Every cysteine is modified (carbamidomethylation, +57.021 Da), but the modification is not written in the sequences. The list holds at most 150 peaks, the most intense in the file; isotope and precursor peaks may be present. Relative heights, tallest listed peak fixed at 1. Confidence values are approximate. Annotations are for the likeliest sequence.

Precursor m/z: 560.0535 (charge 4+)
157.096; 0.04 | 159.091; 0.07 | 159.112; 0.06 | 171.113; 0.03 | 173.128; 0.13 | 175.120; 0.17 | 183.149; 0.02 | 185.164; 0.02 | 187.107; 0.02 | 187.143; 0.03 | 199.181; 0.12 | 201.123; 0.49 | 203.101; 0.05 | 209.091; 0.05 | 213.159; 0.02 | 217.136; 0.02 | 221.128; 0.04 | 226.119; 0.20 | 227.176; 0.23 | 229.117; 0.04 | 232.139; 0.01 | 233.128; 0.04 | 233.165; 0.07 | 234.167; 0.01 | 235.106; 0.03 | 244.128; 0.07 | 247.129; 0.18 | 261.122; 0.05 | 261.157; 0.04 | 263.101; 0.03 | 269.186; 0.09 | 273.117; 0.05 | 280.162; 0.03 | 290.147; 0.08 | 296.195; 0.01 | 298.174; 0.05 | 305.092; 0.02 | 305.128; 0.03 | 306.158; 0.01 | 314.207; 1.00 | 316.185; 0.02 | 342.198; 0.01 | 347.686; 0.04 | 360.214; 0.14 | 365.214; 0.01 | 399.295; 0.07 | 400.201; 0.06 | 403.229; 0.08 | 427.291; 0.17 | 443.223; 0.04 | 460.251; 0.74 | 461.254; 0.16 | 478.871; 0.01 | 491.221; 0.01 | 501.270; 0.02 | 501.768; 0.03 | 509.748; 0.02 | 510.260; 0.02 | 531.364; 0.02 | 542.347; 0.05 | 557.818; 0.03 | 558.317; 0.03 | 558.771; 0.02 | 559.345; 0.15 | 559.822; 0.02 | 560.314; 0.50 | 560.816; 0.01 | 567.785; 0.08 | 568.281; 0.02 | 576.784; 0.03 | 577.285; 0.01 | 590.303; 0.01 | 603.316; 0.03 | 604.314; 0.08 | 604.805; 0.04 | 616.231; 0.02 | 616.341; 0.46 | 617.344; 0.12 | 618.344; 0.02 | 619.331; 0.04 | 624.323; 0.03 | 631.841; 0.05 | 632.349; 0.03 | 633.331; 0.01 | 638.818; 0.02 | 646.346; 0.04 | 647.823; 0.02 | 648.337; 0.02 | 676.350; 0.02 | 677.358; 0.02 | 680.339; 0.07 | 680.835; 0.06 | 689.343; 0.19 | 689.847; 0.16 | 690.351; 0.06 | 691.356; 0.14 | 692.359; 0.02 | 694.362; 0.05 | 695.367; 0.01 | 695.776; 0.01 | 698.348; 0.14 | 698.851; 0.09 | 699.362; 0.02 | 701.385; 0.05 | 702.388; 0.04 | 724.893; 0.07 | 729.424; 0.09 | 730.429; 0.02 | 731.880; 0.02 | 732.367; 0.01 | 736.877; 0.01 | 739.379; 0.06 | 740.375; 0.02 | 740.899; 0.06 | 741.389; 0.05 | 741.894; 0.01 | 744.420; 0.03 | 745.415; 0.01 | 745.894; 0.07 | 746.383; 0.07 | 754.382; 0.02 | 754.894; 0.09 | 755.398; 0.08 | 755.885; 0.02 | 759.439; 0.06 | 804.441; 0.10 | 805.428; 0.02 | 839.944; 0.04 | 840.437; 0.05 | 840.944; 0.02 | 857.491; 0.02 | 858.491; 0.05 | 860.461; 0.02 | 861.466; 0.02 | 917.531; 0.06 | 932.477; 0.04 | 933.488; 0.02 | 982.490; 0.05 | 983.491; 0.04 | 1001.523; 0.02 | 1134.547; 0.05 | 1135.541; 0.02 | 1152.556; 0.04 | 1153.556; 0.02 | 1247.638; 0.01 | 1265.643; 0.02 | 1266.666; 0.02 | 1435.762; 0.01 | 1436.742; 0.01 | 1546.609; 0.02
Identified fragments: 175.120 -> y1 +R, 290.147 -> y2 +D, 403.229 -> y3 +I, 460.251 -> y4 +G, 280.162 -> y5^2 +V, 616.341 -> y6 +G, 729.424 -> y7 +L, 365.214 -> y7^2, 244.128 -> b2 +DK, 603.316 -> b5 +PYV, 732.367 -> b6 +E, 982.490 -> b8 +IH, 604.314 -> b10^2 +PQ, 647.823 -> b11^2 +S, 698.348 -> b12^2 +T, 754.894 -> b13^2 +I, 839.944 -> b15^2 +LG, 273.117 -> y2-NH3, 443.223 -> y4-NH3, 744.420 -> y14-H2O^2, 858.491 -> y16-H2O^2, 226.119 -> b2-H2O, 638.818 -> b11-H2O^2, 689.343 -> b12-H2O^2, 745.894 -> b13-H2O^2, 746.383 -> b13-NH3^2, 739.379 -> int(PYVEIH), 461.254 -> y4 M+1, 617.344 -> y6 M+1, 618.344 -> y6 M+2, 689.847 -> b12-H2O^2 M+1, 690.351 -> b12-H2O^2 M+2, 698.851 -> b12^2 M+1, 730.429 -> y7 M+1, 755.398 -> b13^2 M+1, 983.491 -> b8 M+1
Proposed sequence: DKPYVEIHPQSTILGVGIDR
ID confidence: very strong
Formula: C100H161N27O31; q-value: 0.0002; Protein: Hypoxia up-regulated protein 1 (PSYICH_LOCUS4985, A0A9P0CK86); Residues: 242-261; Protein's organism: Psylliodes chrysocephalus; Measured neutral mass: 2236.185 Da; Residues the ladder does not order: D1-K2, P3-V5, I7-H8, P9-Q10

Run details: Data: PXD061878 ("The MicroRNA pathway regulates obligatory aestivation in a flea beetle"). Sample source (organism): Psylliodes chrysocephalus. Sample conditions: material: whole body, adult females (pool of 4). Protein cleavage by trypsin. Instrument: Q Exactive, HCD.